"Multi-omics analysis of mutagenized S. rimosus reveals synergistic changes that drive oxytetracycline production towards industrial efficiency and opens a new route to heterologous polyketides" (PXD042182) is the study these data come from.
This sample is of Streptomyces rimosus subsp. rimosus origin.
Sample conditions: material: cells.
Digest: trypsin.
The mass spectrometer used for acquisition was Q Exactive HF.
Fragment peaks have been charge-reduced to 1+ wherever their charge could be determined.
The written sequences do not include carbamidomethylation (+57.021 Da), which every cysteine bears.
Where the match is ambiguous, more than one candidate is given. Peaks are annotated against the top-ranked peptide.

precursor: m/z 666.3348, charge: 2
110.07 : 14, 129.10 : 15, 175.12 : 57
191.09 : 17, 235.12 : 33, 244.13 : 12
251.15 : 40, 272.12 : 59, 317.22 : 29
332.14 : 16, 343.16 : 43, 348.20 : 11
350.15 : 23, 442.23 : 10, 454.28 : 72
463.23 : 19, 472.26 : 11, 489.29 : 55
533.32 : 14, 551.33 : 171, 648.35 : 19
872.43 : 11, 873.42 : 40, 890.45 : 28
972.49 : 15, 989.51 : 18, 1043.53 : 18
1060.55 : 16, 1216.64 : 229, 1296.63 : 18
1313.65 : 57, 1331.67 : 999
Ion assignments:
- 175.12: y1
- 489.29: y4
- 890.45: y8
- 989.51: y9
- 1060.55: y10
- 1216.64: y12
- 272.12: b3
- 343.16: b4
- 442.23: b5
- 472.26: y4-NH3
- 872.43: y8-H2O
- 873.42: y8-NH3
- 972.49: y9-NH3
- 1043.53: y10-NH3
- 244.13: a3
- 1331.67: precursor
Peptide candidates:
  DGVAVTGQDGTRR (confident)
Theoretical neutral mass: 1330.6589 Da; Mass error: -2.9 ppm; Explained intensity: 74%; Backbone bonds with an ion: 6 of 12; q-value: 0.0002; Protein match: L-arabinolactonase (araB1, A0ABY3ZAB3); Position in protein: 72-84; Taxon: Streptomyces rimosus; Measured neutral mass: 1330.655 Da; Order taken from the database: G2-V3, T6-D9, G10-R12